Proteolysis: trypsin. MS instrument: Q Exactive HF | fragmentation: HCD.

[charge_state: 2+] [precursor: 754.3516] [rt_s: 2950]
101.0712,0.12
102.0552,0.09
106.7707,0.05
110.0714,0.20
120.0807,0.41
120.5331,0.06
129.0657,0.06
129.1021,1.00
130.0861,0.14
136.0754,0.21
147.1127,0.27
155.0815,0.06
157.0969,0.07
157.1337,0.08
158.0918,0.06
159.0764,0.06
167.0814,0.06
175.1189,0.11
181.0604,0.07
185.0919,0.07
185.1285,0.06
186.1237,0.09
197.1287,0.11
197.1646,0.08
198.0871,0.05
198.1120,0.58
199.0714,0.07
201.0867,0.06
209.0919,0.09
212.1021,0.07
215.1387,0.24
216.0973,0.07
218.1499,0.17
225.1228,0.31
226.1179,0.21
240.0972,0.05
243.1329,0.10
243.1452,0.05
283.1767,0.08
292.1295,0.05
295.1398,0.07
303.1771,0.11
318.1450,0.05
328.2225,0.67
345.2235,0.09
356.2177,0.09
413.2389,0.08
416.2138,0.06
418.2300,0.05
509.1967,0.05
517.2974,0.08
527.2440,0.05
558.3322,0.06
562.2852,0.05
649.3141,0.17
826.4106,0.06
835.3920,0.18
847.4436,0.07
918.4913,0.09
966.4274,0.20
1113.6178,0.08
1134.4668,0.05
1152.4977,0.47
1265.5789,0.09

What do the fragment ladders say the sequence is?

The precursor's neutral mass is 1506.689 Da, given m/z 754.3516 and charge 2+.

y fragments, read from the C-terminus, starting with one water and one proton (19.018):
y1 147.1127: +128.0949 = K
y2 218.1499: +71.0372 = A
y(n) 562.2852: +344.1353 = a stretch that the mass alone does not identify
y(n) 649.3141: +87.0289 = S
y(n) 835.3920: +186.0779 = W
y(n) 966.4274: +131.0354 = M
y(n) 1152.4977: +186.0703 = a gap that may be W, or A + D, or E + G (this step gives no order)
y(n) 1265.5789: +113.0812 = L/I
Taking the last y ion from MH+ leaves 242.12 = a gap that may be E + L/I, or N + Q (this step gives no order)

b series, reading in from the N-terminus, initial value a proton (1.007):
b(n) 356.2177: +355.2104 = a stretch that the mass alone does not identify
b(n) 413.2389: +57.0212 = G

Joining the ladders at b 413.2389 and y 966.4274: 129.04 = E

From these steps alone: <gap 242.12>LGEMWS<gap 344.1353>AK. Read L as L or I.

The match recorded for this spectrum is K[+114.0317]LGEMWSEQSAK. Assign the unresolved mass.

- K[+114.0317]: calculated 242.127, observed 242.12
- EQS: calculated 344.133, observed 344.1353
Calculated mass 1506.702 Da; observed 1506.689 Da.

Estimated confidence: very likely
Fragment annotation:
* 147.1127 = y1
* 218.1499 = y2
* 562.2852 = y5
* 649.3141 = y6
* 835.3920 = y7
* 966.4274 = y8
* 1152.4977 = y10
* 1265.5789 = y11
* 356.2177 = b2
* 413.2389 = b3
* 129.1021 = y1-H2O
* 130.0861 = y1-NH3
* 416.2138 = y4-NH3
* 215.1387 = a1
* 328.2225 = a2
* 101.0712 = Q immonium
* 102.0552 = E immonium